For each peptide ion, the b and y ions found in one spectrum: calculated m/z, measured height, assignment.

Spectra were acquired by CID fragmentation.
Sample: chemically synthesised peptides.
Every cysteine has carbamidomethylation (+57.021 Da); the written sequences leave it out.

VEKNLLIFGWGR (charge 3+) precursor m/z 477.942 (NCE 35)
<pre>
175.119,30 [y1]
229.118,40 [b2]
232.140,60 [y2]
238.124,10 [y4^2+]
311.658,809 [y5^2+]
349.216,400 [b6^2+]
357.213,20 [b3]
368.200,400 [y6^2+]
405.758,849 [b7^2+]
418.220,270 [y3]
424.742,30 [y7^2+]
471.256,100 [b4]
475.241,70 [y4]
507.803,170 [b9^2+]
538.306,10 [y9^2+]
584.340,50 [b5]
600.842,40 [b10^2+]
602.353,170 [y10^2+]
622.310,999 [y5]
666.875,60 [y11^2+]
697.424,470 [b6]
735.394,340 [y6]
810.508,400 [b7]
</pre>

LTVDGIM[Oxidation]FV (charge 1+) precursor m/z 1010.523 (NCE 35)
<pre>
412.190,411 [y3]
429.234,29 [b4]
486.256,73 [b5]
525.274,73 [y4]
582.296,220 [y5]
599.340,235 [b6]
697.323,485 [y6]
746.375,279 [b7]
796.391,529 [y7]
893.444,999 [b8]
897.439,132 [y8]
</pre>

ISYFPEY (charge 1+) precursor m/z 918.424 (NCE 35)
<pre>
311.124,10 [y2]
364.187,20 [b3]
408.177,999 [y3]
511.255,90 [b4]
555.245,160 [y4]
608.308,50 [b5]
718.308,250 [y5]
737.350,370 [b6]
805.340,20 [y6]
</pre>

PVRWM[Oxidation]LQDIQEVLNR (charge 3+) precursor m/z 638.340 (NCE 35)
<pre>
201.627,20 [y3^2+]
270.158,10 [b4^2+]
289.162,150 [y2]
343.676,70 [b5^2+]
353.230,90 [b3]
379.711,60 [y6^2+]
400.218,80 [b6^2+]
402.246,370 [y3]
436.253,50 [y7^2+]
464.247,280 [b7^2+]
501.314,360 [y4]
521.761,859 [b8^2+]
539.309,60 [b4]
557.796,60 [y9^2+]
578.303,639 [b9^2+]
614.338,40 [y10^2+]
630.357,719 [y5]
642.332,20 [b10^2+]
686.344,130 [b5]
706.853,500 [b11^2+]
756.387,360 [b12^2+]
758.416,999 [y6]
780.896,40 [y12^2+]
799.428,140 [b6]
812.929,90 [b13^2+]
858.946,120 [y13^2+]
869.951,40 [b14^2+]
871.500,220 [y7]
908.480,20 [y14^2+]
927.487,140 [b7]
986.527,210 [y8]
1042.514,130 [b8]
1114.585,30 [y9]
1155.598,130 [b9]
</pre>

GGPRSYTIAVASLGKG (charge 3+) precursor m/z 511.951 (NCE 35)
<pre>
204.134,105 [y2]
228.122,105 [b5^2+]
261.156,421 [y3]
316.192,105 [y7^2+]
351.711,210 [y8^2+]
374.240,158 [y4]
408.253,263 [y9^2+]
416.719,263 [b8^2+]
452.238,894 [b9^2+]
455.236,210 [b5]
458.777,105 [y10^2+]
461.272,631 [y5]
501.772,736 [b10^2+]
532.309,526 [y6]
537.291,894 [b11^2+]
580.807,368 [b12^2+]
631.377,368 [y7]
637.349,526 [b13^2+]
665.859,736 [b14^2+]
702.414,368 [y8]
710.401,53 [y14^2+]
719.347,105 [b7]
729.907,999 [b15^2+]
832.431,105 [b8]
903.468,158 [b9]
</pre>

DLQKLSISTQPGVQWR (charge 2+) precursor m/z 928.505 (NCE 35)
<pre>
357.177,50 [b3]
361.198,20 [y2]
485.272,50 [b4]
489.257,100 [y3]
529.773,10 [y9^2+]
557.809,90 [b10^2+]
588.325,20 [y4]
598.356,190 [b5]
645.347,30 [y5]
685.388,80 [b6]
686.373,20 [y12^2+]
742.399,999 [y6]
750.420,150 [y13^2+]
798.472,130 [b7]
814.449,70 [y14^2+]
841.449,20 [b15^2+]
870.458,310 [y7]
885.504,60 [b8]
971.506,200 [y8]
986.552,40 [b9]
1058.538,669 [y9]
1114.610,320 [b10]
1171.622,240 [y10]
1211.663,10 [b11]
1258.654,719 [y11]
1367.753,80 [b13]
1371.738,290 [y12]
1495.812,30 [b14]
1499.833,30 [y13]
1681.891,30 [b15]
</pre>

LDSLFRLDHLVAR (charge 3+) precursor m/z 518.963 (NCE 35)
<pre>
175.119,50 [y1]
229.118,60 [b2]
229.658,10 [y4^2+]
246.156,10 [y2]
298.187,100 [y5^2+]
316.150,20 [b3]
345.224,110 [y3]
355.701,10 [y6^2+]
412.243,20 [y7^2+]
423.248,20 [b7^2+]
429.234,40 [b4]
458.309,150 [y4]
480.761,999 [b8^2+]
490.293,40 [y8^2+]
549.291,120 [b9^2+]
563.828,160 [y9^2+]
576.303,40 [b5]
595.367,90 [y5]
605.833,90 [b10^2+]
620.370,160 [y10^2+]
655.367,100 [b11^2+]
663.886,519 [y11^2+]
690.885,50 [b12^2+]
710.394,10 [y6]
721.399,420 [y12^2+]
732.404,40 [b6]
960.515,40 [b8]
</pre>